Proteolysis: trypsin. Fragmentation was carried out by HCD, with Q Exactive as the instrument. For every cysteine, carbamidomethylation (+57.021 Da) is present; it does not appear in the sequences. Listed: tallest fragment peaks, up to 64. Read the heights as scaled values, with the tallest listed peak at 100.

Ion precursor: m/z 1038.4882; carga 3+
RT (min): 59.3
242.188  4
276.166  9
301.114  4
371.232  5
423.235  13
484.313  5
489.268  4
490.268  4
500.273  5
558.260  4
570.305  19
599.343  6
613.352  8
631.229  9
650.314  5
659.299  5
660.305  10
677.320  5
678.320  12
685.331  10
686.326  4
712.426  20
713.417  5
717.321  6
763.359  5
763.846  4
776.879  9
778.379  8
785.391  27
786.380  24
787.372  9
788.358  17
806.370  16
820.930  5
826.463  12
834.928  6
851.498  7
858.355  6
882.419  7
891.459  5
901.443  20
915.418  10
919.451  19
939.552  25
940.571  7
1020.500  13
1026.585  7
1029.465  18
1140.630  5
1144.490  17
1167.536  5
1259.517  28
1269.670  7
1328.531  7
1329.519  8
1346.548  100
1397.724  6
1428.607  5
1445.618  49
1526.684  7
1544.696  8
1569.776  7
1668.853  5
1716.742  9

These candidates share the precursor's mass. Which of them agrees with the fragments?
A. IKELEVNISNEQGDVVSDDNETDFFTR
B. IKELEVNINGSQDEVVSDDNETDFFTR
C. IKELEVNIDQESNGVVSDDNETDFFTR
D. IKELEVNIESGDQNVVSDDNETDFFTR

Chosen: A (IKELEVNISNEQGDVVSDDNETDFFTR).

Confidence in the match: very strong
Assignments:
* 1346.55 = y11
* 1445.62 = y12
* 1259.52 = y10
* 785.39 = b14++
* 939.55 = b8
* 786.38 = y6
* 712.43 = b6
* 570.31 = y4
* 1029.47 = y8
* 1144.49 = y9
* 423.24 = y3
* 826.46 = b7
* 915.42 = y7
* 685.33 = y5
* 776.88 = b14-NH3++
* 1716.74 = y15
* 276.17 = y2
* 613.35 = b5
* 1329.52 = y11-NH3
* 1544.70 = y13
* 1269.67 = b11
* 1569.78 = b14
* 1328.53 = y11-H2O
* 1526.68 = y13-H2O
* 1026.59 = b9
* 834.93 = b15++
* 1397.72 = b12
* 500.27 = internal-KELE
* 1668.85 = b15
* 484.31 = b4
* 1428.61 = y12-NH3
* 371.23 = b3
* 1140.63 = b10
* 301.11 = internal-QGD
* 763.85 = y13-H2O++
* 242.19 = b2